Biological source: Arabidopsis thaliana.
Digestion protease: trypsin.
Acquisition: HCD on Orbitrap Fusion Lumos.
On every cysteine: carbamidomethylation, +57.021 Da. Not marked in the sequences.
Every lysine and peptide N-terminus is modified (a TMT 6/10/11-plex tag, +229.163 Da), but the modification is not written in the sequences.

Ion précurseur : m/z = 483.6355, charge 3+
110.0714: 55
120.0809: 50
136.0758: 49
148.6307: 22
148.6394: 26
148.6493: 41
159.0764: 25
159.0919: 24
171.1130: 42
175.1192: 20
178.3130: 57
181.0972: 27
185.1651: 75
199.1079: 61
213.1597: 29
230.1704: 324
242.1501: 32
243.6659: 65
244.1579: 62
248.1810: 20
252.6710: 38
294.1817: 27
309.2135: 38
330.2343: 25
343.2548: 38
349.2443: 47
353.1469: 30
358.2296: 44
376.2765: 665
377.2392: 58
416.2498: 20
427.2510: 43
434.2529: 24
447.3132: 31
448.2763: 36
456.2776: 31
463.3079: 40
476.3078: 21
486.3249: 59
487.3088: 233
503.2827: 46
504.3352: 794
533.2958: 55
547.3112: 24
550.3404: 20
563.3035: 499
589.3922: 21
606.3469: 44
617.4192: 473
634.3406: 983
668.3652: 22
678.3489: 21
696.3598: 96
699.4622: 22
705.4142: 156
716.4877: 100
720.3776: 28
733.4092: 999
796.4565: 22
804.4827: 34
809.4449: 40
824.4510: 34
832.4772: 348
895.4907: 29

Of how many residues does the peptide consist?
Residue count: 9.

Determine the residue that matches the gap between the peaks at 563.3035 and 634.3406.
They sit 71.0371 apart, and that matches alanine (A) (residue mass 71.0371).

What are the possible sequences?
FADAVVIQK (confident)

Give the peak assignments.
* 120.0809 = Imm-F
* 171.1130 = int. AV
* 185.1651 = int. VI-CO
* 213.1597 = int. VI
* 230.1704 = intact tag
* 242.1501 = int. IQ
* 244.1579 = y2-NH3(2+)
* 252.6710 = y2(2+)
* 309.2135 = y3(2+)
* 349.2443 = a1
* 376.2765 = y1
* 377.2392 = b1
* 448.2763 = b2
* 486.3249 = y2-H2O
* 487.3088 = y2-NH3
* 504.3352 = y2
* 563.3035 = b3
* 606.3469 = a4
* 617.4192 = y3
* 634.3406 = b4
* 699.4622 = y4-NH3
* 705.4142 = a5
* 716.4877 = y4
* 733.4092 = b5
* 804.4827 = a6
* 832.4772 = b6

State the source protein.
Glycerophosphodiester phosphodiesterase GDPDL3 (GDPDL3, Q9SZ11), residues 577 to 585 (not unique: other genes encoding it, 3).